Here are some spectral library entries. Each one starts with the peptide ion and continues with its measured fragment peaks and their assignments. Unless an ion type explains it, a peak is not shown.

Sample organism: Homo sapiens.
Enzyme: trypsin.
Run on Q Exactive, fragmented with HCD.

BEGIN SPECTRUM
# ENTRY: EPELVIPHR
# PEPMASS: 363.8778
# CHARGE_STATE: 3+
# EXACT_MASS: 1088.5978
"m/z","intensità","assegnazione"
"84.046","13","E-H2O immonium"
"86.097","100","L/I immonium"
"102.057","18","a(1)+"
"110.073","16","H immonium"
"112.088","3","R-NH3 immonium"
"175.121","21","y(1)+"
"183.151","5","internal IP-CO"
"185.167","16","internal LV-CO"
"205.121","22","y(3)++"
"209.095","23","b(2)-H2O+"
"211.147","3","internal IP"
"213.162","8","internal LV"
"215.143","9","internal EL-CO"
"243.137","7","internal EL"
"261.664","6","y(4)++"
"312.185","9","y(2)+"
"338.136","16","b(3)-H2O+"
"340.190","3","internal PEL"
"409.235","70","y(3)+"
"469.231","2","b(4)+"
"522.321","13","y(4)+"
"621.385","7","y(5)+"
END SPECTRUM
Match probability: 90%

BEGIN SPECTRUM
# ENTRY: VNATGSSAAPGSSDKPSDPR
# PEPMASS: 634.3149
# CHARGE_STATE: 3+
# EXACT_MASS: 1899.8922
"m/z","intensità","assegnazione"
"145.099","1","internal AT-CO"
"155.083","2","internal PG"
"158.094","3","y(1)-NH3+"
"169.098","4","internal AP"
"173.095","2","internal AT"
"175.122","7","y(1)+"
"186.090","2","internal NA"
"186.125","2","a(2)+"
"197.094","5","b(2)-NH3+"
"214.121","24","b(2)+"
"240.138","1","internal AAP"
"255.145","2","y(2)-NH3+"
"272.175","100","y(2)+"
"285.162","7","b(3)+"
"287.136","1","internal NAT"
"341.188","3","y(6)-H2O++"
"369.182","2","b(4)-NH3+"
"428.214","1","internal SDKP"
"443.233","1","b(5)+"
"444.176","2","internal PGSSD"
"554.246","1","y(5)-NH3+"
"571.286","3","y(5)+"
"571.782","4","y(11)++"
"607.297","2","y(12)++"
"699.368","2","y(6)+"
"758.357","3","y(16)++"
"808.885","2","y(17)++"
"809.381","3","y(17)++ M+1"
"844.391","2","y(18)++"
"901.442","2","y(8)+"
"1213.559","2","y(12)+"
END SPECTRUM
Match probability: 99%